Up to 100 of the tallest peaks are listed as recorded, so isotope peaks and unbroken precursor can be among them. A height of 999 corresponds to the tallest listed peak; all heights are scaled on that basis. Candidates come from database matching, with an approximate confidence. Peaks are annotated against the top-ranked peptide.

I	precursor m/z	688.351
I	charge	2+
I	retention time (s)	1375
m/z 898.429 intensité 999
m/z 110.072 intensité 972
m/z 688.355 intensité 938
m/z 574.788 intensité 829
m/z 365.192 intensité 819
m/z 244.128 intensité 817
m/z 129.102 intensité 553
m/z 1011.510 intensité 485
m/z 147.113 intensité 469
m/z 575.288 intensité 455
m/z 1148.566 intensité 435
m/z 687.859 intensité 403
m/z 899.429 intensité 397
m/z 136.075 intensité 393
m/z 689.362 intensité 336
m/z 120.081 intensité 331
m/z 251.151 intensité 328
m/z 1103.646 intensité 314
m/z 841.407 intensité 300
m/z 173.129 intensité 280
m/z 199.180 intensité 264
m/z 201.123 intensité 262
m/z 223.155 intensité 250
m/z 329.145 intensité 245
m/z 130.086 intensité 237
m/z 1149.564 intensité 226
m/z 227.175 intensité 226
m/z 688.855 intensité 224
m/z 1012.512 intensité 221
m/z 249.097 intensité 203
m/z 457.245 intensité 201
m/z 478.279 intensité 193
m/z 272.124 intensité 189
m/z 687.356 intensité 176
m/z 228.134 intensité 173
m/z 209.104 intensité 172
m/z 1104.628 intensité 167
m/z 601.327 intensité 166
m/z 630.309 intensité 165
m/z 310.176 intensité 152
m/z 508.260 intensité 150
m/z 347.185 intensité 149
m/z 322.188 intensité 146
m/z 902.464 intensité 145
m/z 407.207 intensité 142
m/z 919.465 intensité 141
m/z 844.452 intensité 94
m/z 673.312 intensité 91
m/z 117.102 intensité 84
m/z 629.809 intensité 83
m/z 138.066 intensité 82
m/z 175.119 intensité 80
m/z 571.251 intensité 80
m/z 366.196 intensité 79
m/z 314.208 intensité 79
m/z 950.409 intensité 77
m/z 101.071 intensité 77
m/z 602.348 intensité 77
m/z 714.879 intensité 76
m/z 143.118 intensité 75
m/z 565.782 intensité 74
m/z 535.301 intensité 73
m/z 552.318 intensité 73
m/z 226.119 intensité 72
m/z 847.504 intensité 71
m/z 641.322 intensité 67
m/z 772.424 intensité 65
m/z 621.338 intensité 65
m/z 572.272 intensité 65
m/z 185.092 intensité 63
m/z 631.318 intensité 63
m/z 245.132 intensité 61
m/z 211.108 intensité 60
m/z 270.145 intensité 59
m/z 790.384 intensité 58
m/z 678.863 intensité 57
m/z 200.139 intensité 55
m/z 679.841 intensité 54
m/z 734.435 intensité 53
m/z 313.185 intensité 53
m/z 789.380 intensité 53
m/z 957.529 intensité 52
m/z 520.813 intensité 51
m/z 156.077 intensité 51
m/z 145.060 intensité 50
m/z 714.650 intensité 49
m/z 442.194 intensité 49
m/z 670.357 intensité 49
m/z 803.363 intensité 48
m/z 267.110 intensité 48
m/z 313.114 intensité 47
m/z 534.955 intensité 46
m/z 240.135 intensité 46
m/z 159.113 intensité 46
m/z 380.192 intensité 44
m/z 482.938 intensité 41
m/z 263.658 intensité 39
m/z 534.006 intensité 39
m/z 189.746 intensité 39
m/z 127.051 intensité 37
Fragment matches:
mz,ion
101.071,imm(Q)
110.072,imm(H)
120.081,imm(F)
129.102,y1-H2O
130.086,y1-NH3
136.075,imm(Y)
147.113,y1
200.139,a2
211.108,b2-NH3
223.155,int. HL-CO
226.119,int. GPA
228.134,b2
251.151,int. HL
270.145,int. PAT
310.176,y2
347.185,b3-H2O
365.192,b3
366.196,b3 isotope
457.245,y3
478.279,b4
535.301,b5
565.782,y10-H2O++
572.272,y4
574.788,y10++
575.288,y10++ isotope
629.809,y11-H2O++
630.309,y11-NH3++
673.312,y5
679.841,precursor-NH3++
688.355,precursor++
688.855,precursor++ isotope
689.362,precursor++ 2nd isotope
841.407,y7
898.429,y8
899.429,y8 isotope
919.465,b9
1011.510,y9
1012.512,y9 isotope
1148.566,y10
1149.564,y10 isotope
Candidate: VQHLGPATDFYK, almost certain, 99%
Mods: none | Elemental formula: C64H94N16O18 | Calculated monoisotopic mass: 1374.6932 Da | Backbone bonds with an ion: 9 of 11 | Observed mass: 1374.687 Da | Residues the ladder does not order: V1-Q2, P6-A7

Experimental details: Biological source: Homo sapiens. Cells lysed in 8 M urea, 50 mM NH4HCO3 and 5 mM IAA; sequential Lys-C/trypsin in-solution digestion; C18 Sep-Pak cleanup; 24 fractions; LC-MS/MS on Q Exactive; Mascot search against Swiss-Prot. The sample: run type: fraction series; strain: Hep3B; material: cells; health: hepatocellular carcinoma; method: Q Exactive, data-dependent LC-MS/MS; fraction: fraction 6. For these spectra the fragmentation method was HCD.